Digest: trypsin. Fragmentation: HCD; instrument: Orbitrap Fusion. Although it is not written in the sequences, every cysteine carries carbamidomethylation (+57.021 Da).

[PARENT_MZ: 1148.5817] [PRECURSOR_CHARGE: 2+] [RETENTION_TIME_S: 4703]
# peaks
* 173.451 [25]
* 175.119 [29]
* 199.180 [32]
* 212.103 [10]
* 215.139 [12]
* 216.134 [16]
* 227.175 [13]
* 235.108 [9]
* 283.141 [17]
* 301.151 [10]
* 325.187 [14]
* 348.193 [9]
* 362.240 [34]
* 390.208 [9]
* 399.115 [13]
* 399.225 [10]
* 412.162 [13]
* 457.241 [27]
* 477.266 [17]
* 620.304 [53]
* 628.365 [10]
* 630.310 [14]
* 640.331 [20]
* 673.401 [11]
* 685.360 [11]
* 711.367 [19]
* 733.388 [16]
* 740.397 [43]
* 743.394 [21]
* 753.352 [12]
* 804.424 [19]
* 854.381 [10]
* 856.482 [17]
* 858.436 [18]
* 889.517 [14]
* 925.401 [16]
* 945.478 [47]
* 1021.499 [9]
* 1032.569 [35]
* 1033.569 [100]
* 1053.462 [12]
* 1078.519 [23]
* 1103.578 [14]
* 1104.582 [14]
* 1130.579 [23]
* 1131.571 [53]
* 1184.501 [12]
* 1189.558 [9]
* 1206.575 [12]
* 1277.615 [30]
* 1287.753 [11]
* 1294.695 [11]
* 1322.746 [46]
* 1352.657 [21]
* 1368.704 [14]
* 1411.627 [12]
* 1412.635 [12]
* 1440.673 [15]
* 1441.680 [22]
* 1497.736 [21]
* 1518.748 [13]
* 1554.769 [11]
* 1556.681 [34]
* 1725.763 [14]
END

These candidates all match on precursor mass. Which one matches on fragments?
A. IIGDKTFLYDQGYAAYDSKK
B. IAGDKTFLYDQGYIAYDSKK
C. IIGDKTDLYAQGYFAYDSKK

Answer: C
Count of matched b and y ions: 8 for A, 5 for B and 15 for C.

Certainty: very high, 99%
Labelled peaks: 362.240 = y3+, 199.180 = a2+, 1277.615 = y11+, 1078.519 = y9+, 1441.680 = y12+ isotope, 743.394 = b7+, 640.331 = y5+, 711.367 = y6+, 858.436 = y7+, 856.482 = b8+, 477.266 = y4+, 1440.673 = y12+, 630.310 = y11-H2O++, 227.175 = b2+, 1206.575 = y10+, 399.225 = b4+, 301.151 = GDK internal, 628.365 = b6+, 1189.558 = y10-NH3+, 348.193 = LYA internal, 1021.499 = y8+